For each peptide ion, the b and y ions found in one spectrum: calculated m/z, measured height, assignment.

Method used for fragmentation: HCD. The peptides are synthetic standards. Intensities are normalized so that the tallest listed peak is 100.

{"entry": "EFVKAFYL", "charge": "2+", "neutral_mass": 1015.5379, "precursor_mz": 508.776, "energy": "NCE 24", "peaks": {"132.102": [100, "y1"], "277.118": [13, "b2"], "295.165": [56, "y2"], "370.721": [3, "y6(2+)"], "376.187": [2, "b3"], "442.234": [3, "y3"], "443.229": [2, "b7(2+)"], "444.255": [2, "y7(2+)"], "513.271": [3, "y4"], "575.319": [3, "b5"], "641.366": [36, "y5"], "722.387": [14, "b6"], "740.434": [38, "y6"], "885.451": [18, "b7"], "887.503": [3, "y7"]}}

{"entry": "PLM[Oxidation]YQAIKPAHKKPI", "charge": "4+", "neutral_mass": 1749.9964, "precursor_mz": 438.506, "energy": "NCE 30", "peaks": {"132.102": [4, "y1"], "211.144": [23, "b2"], "229.155": [100, "y2"], "311.705": [8, "y5(2+)"], "344.562": [4, "y9(3+)"], "357.250": [19, "y3"], "358.180": [52, "b3"], "368.241": [4, "y10(3+)"], "395.750": [40, "y7(2+)"], "410.928": [4, "y11(3+)"], "422.894": [2, "b11(3+)"], "459.798": [40, "y8(2+)"], "465.282": [35, "y12(3+)"], "485.345": [12, "y4"], "508.290": [10, "b13(3+)"], "514.294": [19, "y13(3+)"], "516.340": [19, "y9(2+)"], "521.243": [25, "b4"], "551.858": [56, "y10(2+)"], "551.988": [17, "y14(3+)"], "565.307": [6, "b10(2+)"], "615.888": [12, "y11(2+)"], "622.404": [6, "y5"], "693.441": [2, "y6"], "697.419": [19, "y12(2+)"], "720.339": [8, "b6"], "761.932": [2, "b13(2+)"], "770.937": [6, "y13(2+)"], "790.493": [27, "y7"], "833.423": [4, "b7"], "918.588": [2, "y8"]}}

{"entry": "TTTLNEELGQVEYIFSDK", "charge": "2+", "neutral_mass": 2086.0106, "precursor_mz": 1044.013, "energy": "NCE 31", "peaks": {"147.113": [11, "y1"], "203.103": [12, "b2"], "262.140": [19, "y2"], "304.150": [16, "b3"], "349.172": [47, "y3"], "417.234": [5, "b4"], "496.240": [100, "y4"], "531.277": [6, "b5"], "609.324": [46, "y5"], "660.320": [10, "b6"], "772.388": [43, "y6"], "789.362": [6, "b7"], "901.430": [38, "y7"], "902.447": [21, "b8"], "959.468": [2, "b9"], "1000.499": [28, "y8"], "1128.557": [11, "y9"], "1185.579": [79, "y10"], "1186.595": [57, "b11"], "1298.663": [35, "y11"], "1427.705": [22, "y12"], "1556.748": [13, "y13"], "1670.791": [15, "y14"], "1783.875": [2, "y15"]}}

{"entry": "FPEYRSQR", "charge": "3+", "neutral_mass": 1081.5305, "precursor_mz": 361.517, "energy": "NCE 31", "peaks": {"175.119": [14, "y1"], "273.659": [2, "y4(2+)"], "303.178": [2, "y2"], "355.191": [70, "y5(2+)"], "390.210": [12, "y3"], "419.712": [60, "y6(2+)"], "468.238": [100, "y7(2+)"], "780.367": [2, "b6"]}}

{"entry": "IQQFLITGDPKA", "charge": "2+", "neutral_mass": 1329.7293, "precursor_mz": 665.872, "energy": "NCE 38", "peaks": {"218.150": [16, "y2"], "242.150": [32, "b2"], "315.203": [100, "y3"], "370.208": [13, "b3"], "430.230": [2, "y4"], "487.251": [7, "y5"], "517.277": [5, "b4"], "588.299": [19, "y6"], "630.361": [2, "b5"], "701.383": [11, "y7"], "814.467": [7, "y8"], "961.535": [6, "y9"], "1089.594": [5, "y10"]}}

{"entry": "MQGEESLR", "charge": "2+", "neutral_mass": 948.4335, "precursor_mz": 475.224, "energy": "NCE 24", "peaks": {"175.119": [3, "y1"], "260.106": [35, "b2"], "288.203": [1, "y2"], "317.128": [3, "b3"], "375.235": [5, "y3"], "409.704": [11, "y7(2+)"], "446.170": [1, "b4"], "504.278": [7, "y4"], "633.320": [4, "y5"], "690.342": [100, "y6"], "818.400": [15, "y7"]}}